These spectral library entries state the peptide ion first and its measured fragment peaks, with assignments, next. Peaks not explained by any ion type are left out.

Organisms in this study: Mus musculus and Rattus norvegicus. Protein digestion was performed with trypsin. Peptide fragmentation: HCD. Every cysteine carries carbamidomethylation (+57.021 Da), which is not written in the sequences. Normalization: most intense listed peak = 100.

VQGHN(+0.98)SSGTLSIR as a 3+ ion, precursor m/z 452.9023
pico 101.072 intens. 10 imm(Q)
pico 110.072 intens. 45 imm(H)
pico 167.094 intens. 19 internal-GH-CO
pico 173.129 intens. 14 internal-LS-CO
pico 175.120 intens. 47 y(1)
pico 195.089 intens. 37 internal-GH
pico 201.125 intens. 15 internal-LS
pico 228.136 intens. 13 b(2)
pico 288.205 intens. 16 y(2)
pico 323.147 intens. 12 internal-QGH
pico 375.237 intens. 100 y(3)
pico 488.322 intens. 63 y(4)
pico 536.771 intens. 22 y(10) 2+
pico 589.372 intens. 20 y(5)
pico 620.311 intens. 10 y(12)-H2O 2+
pico 620.806 intens. 19 y(12)-NH3 2+
pico 646.390 intens. 32 y(6)
pico 715.417 intens. 10 y(7)-H2O
pico 733.428 intens. 20 y(7)
pico 768.333 intens. 10 b(8)
pico 802.448 intens. 12 y(8)-H2O
pico 820.456 intens. 33 y(8)
pico 851.372 intens. 12 b(9)-H2O
pico 917.481 intens. 21 y(9)-H2O
pico 935.485 intens. 45 y(9)
Conf.: 0.98

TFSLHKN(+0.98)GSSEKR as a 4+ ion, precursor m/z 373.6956
pico 110.072 intens. 71 imm(H)
pico 120.082 intens. 100 imm(F)
pico 158.095 intens. 9 y(1)-NH3
pico 173.129 intens. 62 internal-SL-CO
pico 175.120 intens. 35 y(1)
pico 201.124 intens. 10 internal-SL
pico 221.129 intens. 86 a(2)
pico 249.126 intens. 10 b(2)
pico 251.152 intens. 12 internal-LH
pico 266.163 intens. 18 internal-HK
pico 303.214 intens. 31 y(2)
pico 320.173 intens. 8 internal-SLH-H2O
pico 332.177 intens. 19 y(6) 2+
pico 338.183 intens. 12 internal-SLH
pico 348.514 intens. 34 y(9) 3+
pico 389.691 intens. 15 y(7) 2+
pico 415.219 intens. 20 b(7) 2+
pico 432.256 intens. 9 y(3)
pico 453.740 intens. 14 y(8) 2+
pico 464.244 intens. 8 y(12) 3+
pico 513.262 intens. 8 y(9)-H2O 2+
pico 519.290 intens. 16 y(4)
pico 522.267 intens. 39 y(9) 2+
pico 622.332 intens. 11 y(11) 2+
pico 663.343 intens. 35 y(6)
pico 778.371 intens. 44 y(7)
pico 906.468 intens. 13 y(8)
Conf.: 0.99

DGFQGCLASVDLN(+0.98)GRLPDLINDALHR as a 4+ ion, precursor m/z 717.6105
pico 101.072 intens. 10 imm(Q)
pico 120.081 intens. 100 imm(F)
pico 159.113 intens. 9 internal-SV-CO
pico 175.120 intens. 15 y(1)
pico 187.108 intens. 4 internal-SV
pico 218.060 intens. 18 internal-GC
pico 246.127 intens. 7 internal-CL-CO
pico 274.121 intens. 10 internal-CL
pico 276.136 intens. 8 internal-FQ
pico 312.178 intens. 5 y(2)
pico 320.125 intens. 15 b(3)
pico 331.144 intens. 9 internal-GCL
pico 425.263 intens. 5 y(3)
pico 496.301 intens. 23 y(4)
pico 611.326 intens. 8 y(5)
pico 725.372 intens. 29 y(6)
pico 745.419 intens. 24 y(13) 2+
pico 802.930 intens. 10 y(14) 2+
pico 838.449 intens. 5 y(7)
pico 859.476 intens. 15 y(15) 2+
pico 908.474 intens. 4 y(16)-NH3 2+
pico 908.968 intens. 5 y(16)-NH3 2+ isotope
pico 916.988 intens. 31 y(16) 2+
pico 951.547 intens. 8 y(8)
pico 966.527 intens. 14 y(17) 2+
pico 1001.531 intens. 5 y(18)-NH3 2+
pico 1010.036 intens. 30 y(18) 2+
pico 1010.538 intens. 40 y(18) 2+ isotope
pico 1037.052 intens. 5 y(19)-NH3 2+
pico 1045.556 intens. 22 y(19) 2+
pico 1102.095 intens. 8 y(20) 2+
Conf.: 0.99